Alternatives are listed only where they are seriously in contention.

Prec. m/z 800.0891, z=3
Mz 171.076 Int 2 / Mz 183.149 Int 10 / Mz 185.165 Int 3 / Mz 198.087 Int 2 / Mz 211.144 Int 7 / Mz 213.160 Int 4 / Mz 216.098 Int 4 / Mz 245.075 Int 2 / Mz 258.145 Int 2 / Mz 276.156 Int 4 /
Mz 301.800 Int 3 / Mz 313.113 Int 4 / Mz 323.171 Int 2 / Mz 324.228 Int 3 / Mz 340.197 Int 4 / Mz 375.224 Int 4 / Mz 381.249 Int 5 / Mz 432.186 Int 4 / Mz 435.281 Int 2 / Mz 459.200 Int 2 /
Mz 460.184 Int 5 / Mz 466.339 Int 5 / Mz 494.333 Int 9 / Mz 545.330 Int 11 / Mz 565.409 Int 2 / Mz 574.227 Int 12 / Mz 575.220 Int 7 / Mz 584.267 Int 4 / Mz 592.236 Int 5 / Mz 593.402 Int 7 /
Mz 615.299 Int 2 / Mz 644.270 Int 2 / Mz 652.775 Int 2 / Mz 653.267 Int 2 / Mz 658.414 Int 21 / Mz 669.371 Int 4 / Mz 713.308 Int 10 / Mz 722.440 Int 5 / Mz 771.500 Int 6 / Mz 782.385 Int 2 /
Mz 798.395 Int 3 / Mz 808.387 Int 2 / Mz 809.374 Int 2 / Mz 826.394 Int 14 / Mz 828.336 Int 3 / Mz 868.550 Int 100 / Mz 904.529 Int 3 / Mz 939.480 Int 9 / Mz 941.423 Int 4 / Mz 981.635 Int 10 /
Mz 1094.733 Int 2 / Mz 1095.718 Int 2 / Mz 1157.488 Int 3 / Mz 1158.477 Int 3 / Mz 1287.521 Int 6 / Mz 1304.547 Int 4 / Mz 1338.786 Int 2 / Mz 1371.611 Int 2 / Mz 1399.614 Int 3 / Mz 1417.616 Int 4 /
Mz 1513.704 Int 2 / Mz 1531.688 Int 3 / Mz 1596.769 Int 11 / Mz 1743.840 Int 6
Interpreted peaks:
mz,ion
276.156,y2 +EK
375.224,y3 +V
545.330,y5 +GL
658.414,y6 +L
771.500,y7 +I
868.550,y8 +P
981.635,y9 +L
1338.786,y12 +DEL
216.098,b2 +QS
592.236,b5 +NFD
1304.547,b11
652.775,b11 2+
1417.616,b12 +L
258.145,y2-H2O
198.087,b2-H2O
313.113,b3-NH3
459.200,b4-H2O
460.184,b4-NH3
574.227,b5-H2O
1157.488,b10-H2O
1158.477,b10-NH3
1287.521,b11-NH3
1399.614,b12-H2O
183.149,internal LP-CO
185.165,internal LV-CO
211.144,internal LP
213.160,internal LV
245.075,internal ED
324.228,internal LLP
340.197,internal PNK
381.249,internal PILG
494.333,internal PILGL
584.267,internal PNKED
593.402,internal PILGLV
713.308,internal PNKEDE
Plausible peptides:
* QSNFDPNKEDELLPILGLVEK: 0.99
Mass error: +1.1 ppm
Matched intensity: 72%
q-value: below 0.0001
From protein: aspartyl aminopeptidase (SMACR_08078, A0A8S8ZSI8)
Position in protein: 214-234
Protein's organism: Sordaria macrospora
Stretches of unproven order: Q1-S2, N3-D5, P6-E9, D10-E11, G17-L18, E20-K21

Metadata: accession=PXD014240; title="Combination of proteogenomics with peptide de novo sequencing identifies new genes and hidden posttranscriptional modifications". Taxon: Sordaria macrospora. Digestion enzyme: trypsin.